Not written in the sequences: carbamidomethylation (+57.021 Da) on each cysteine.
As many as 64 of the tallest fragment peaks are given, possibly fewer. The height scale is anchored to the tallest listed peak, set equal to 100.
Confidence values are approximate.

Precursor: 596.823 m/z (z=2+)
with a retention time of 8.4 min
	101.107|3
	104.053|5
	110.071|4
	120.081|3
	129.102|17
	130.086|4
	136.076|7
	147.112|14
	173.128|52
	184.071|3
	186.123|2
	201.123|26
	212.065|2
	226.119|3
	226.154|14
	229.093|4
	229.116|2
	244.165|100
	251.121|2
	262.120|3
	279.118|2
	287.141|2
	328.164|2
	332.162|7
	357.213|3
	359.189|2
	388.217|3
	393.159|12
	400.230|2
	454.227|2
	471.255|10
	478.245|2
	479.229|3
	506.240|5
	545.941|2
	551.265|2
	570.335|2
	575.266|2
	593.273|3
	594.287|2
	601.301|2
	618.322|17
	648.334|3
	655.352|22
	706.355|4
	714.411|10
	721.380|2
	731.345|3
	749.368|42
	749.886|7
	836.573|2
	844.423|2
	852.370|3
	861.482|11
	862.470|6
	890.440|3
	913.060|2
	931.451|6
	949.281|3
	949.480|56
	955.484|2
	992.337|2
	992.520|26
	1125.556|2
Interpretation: SIMFNLKDPK (tentative, 50%); alternatively SLMFNLKDPK (tentative, 50%)
Fragment annotation (best match):
m/z 244.17: y(2)
m/z 949.48: b(8)
m/z 173.13: a(2)
m/z 201.12: b(2)
m/z 992.52: y(8)
m/z 129.10: y(1)-H2O
m/z 226.15: y(2)-H2O
m/z 147.11: y(1)
m/z 393.16: internal-MFN
m/z 861.48: y(7)
m/z 714.41: y(6)
m/z 471.26: internal-NLKD
m/z 332.16: b(3)
m/z 104.05: imm. M
m/z 506.24: internal-IMFN
m/z 130.09: y(1)-NH3
m/z 706.36: b(6)
m/z 262.12: internal-FN
m/z 120.08: imm. F
m/z 593.27: b(5)
m/z 357.21: internal-LKD
m/z 479.23: b(4)
m/z 101.11: imm. K
m/z 359.19: y(3)
m/z 575.27: b(5)-H2O

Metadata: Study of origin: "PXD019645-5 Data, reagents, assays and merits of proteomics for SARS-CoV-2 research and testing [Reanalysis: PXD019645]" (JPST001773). The peptides come from proteins digested with trypsin. Mass spectrometer used: Orbitrap Fusion Lumos.